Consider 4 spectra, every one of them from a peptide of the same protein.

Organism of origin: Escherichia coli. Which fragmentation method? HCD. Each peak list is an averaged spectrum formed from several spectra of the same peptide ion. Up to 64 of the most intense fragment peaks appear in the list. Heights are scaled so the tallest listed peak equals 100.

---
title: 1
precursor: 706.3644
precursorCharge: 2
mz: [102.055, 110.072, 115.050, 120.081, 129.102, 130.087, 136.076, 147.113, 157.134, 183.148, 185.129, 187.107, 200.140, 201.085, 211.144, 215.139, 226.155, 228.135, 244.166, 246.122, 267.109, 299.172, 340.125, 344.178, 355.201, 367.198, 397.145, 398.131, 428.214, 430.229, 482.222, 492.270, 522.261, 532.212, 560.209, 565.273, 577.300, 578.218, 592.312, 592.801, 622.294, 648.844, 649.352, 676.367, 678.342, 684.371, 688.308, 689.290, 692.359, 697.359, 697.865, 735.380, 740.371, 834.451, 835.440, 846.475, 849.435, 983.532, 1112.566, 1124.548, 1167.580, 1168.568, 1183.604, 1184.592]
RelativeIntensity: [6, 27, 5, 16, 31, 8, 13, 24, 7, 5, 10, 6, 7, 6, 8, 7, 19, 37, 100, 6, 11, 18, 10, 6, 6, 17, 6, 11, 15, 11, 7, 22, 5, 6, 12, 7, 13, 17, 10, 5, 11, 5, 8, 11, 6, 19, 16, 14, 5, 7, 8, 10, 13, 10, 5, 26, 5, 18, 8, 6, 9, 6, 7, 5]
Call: ALAE[+43.9898]HGIVFGEPK
Est. probability: 0.99
Peak labels: y2 244.166; y1-H2O 129.102; immonium H 110.072; y8 846.475; y1 147.113; y9^2 492.270; y2-H2O 226.155; y9 983.532; immonium F 120.081; y5 577.300; y6 676.367; y4 430.229; b2 185.129; y1-NH3 130.087; precursor-H2O^2 M+1 697.865; precursor-H2O^2 697.359; a2 157.134; b11 1168.568; y3-H2O 355.201; immonium E 102.055; b8 835.440

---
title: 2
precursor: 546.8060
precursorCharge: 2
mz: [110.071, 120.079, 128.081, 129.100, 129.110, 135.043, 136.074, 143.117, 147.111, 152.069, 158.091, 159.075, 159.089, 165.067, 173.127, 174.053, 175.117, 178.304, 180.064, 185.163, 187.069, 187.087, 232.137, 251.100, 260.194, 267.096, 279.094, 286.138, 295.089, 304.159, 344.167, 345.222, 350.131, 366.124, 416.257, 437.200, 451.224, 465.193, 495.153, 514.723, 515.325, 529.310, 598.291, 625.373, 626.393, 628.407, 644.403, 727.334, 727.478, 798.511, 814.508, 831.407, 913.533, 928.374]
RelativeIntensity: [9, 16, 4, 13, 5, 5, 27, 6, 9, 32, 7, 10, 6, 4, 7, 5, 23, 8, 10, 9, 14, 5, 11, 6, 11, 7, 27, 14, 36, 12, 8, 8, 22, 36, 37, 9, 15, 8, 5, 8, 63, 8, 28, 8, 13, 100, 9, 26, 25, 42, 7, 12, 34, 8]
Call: Y[+15.9949]DAVLVAIGR
Est. probability: 0.99
Peak labels: y6 628.407; y5 515.325; y8 798.511; y4 416.257; b2 295.089; b3 366.124; y9 913.533; a1 152.069; immonium Y 136.074; y7 727.478; y1 175.117; DA internal 187.069; DAV internal 286.138; y2 232.137; DA-CO internal 159.075; a4 437.200; y3 345.222; b4 465.193; y1-NH3 158.091; a2 267.096; immonium R 129.110

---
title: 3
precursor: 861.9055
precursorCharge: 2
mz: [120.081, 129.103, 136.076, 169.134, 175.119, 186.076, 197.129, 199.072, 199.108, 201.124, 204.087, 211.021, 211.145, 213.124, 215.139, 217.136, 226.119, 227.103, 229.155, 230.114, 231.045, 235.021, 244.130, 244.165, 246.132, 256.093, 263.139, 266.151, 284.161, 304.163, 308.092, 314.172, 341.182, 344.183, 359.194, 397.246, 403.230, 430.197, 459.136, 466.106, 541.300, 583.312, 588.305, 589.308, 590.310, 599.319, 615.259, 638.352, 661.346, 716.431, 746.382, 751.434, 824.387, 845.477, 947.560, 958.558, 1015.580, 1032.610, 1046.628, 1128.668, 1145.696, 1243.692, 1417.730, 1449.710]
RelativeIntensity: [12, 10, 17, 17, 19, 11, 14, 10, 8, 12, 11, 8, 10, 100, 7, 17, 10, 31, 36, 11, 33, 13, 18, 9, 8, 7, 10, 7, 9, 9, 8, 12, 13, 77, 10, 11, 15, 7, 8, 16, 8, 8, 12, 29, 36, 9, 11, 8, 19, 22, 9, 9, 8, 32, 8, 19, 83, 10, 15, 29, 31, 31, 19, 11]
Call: C[+305.0682]ADLGLETVIVER
Est. probability: 0.99
Peak labels: y9 1015.580; LET internal 344.183; y7 845.477; y11 1243.692; y10 1128.668; y6 716.431; y8 958.558; y1 175.119; y3 403.230; y2 304.163

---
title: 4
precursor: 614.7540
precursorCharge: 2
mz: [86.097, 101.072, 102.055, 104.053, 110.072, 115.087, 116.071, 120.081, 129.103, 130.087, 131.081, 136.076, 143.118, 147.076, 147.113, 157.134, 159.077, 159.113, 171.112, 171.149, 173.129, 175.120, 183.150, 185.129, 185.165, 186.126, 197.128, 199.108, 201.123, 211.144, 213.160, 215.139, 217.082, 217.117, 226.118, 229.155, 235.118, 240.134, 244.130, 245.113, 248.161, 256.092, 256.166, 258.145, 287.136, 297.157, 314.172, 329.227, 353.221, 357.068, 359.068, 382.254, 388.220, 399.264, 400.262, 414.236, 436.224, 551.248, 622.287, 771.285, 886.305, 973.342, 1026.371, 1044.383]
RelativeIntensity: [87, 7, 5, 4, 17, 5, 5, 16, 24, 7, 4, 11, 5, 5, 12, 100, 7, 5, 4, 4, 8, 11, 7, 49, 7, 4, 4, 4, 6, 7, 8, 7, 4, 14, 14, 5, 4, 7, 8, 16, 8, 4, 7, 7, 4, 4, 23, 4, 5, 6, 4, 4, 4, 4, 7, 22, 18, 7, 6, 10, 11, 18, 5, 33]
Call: AIASDC[+45.9877]ADGMTK
Est. probability: 0.99
Peak labels: a2 157.134; immonium L/I 86.097; b2 185.129; y10 1044.383; y1-H2O 129.103; y4 436.224; y9 973.342; y1 147.113; y8 886.305; y7 771.285; y2 248.161; b3 256.166; AS internal 159.077; y1-NH3 130.087; y5 551.248; y6 622.287; y10-H2O 1026.371; immonium M 104.053; AS-CO internal 131.081

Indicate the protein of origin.
Dihydrolipoyl dehydrogenase (lpdA, P0A9P0).

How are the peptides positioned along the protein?
CADLGLETVIVER (25-37), ALAEHGIVFGEPK (68-80), YDAVLVAIGR (264-273), AIASDCADGMTK (387-398).

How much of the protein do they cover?
48/474 residues (10%).